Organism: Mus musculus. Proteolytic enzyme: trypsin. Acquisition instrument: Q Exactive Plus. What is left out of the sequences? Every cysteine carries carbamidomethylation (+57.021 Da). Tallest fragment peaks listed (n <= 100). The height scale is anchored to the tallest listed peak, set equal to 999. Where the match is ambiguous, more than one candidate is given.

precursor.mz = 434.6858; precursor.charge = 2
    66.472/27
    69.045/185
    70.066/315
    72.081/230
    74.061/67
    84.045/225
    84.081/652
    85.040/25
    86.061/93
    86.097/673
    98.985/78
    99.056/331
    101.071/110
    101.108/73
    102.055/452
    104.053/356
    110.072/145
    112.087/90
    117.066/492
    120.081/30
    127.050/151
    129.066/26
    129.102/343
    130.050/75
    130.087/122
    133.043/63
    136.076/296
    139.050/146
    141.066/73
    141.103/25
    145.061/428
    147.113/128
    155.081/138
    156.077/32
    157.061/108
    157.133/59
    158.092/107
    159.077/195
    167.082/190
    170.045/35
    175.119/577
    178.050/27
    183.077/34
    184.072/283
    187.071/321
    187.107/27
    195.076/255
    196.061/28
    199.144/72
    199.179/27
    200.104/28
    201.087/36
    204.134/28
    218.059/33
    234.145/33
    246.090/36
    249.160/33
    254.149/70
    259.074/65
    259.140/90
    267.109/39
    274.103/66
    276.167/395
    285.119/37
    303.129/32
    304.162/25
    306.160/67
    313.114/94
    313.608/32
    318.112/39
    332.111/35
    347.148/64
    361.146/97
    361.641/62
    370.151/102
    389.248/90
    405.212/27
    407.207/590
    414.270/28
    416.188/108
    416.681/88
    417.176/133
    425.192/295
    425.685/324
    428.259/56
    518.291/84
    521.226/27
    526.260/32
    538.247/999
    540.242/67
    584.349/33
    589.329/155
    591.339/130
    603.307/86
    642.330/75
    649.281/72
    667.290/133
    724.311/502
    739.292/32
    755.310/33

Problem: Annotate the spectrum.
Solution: {"538.25": "y4", "407.21": "y3", "175.12": "y1", "724.31": "y6", "117.07": "a2", "102.06": "immonium E", "145.06": "b2", "276.17": "y2", "104.05": "immonium M", "425.69": "parent-H2O(2+)", "184.07": "b3-H2O", "84.05": "immonium E-H2O", "127.05": "b2-H2O", "667.29": "y5", "158.09": "y1-NH3", "313.11": "b4-H2O", "259.14": "y2-NH3", "112.09": "immonium R-NH3", "649.28": "y5-H2O", "74.06": "immonium T", "274.10": "internal SGE", "318.11": "internal GEM", "521.23": "y4-NH3"}

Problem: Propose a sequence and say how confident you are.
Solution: {"GSGEMMTR": "near certain, 99%"}

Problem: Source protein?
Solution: Dynamin-like GTPase OPA1, mitochondrial (Opa1, P58281), residues 317 to 324 (shared; other genes: 1).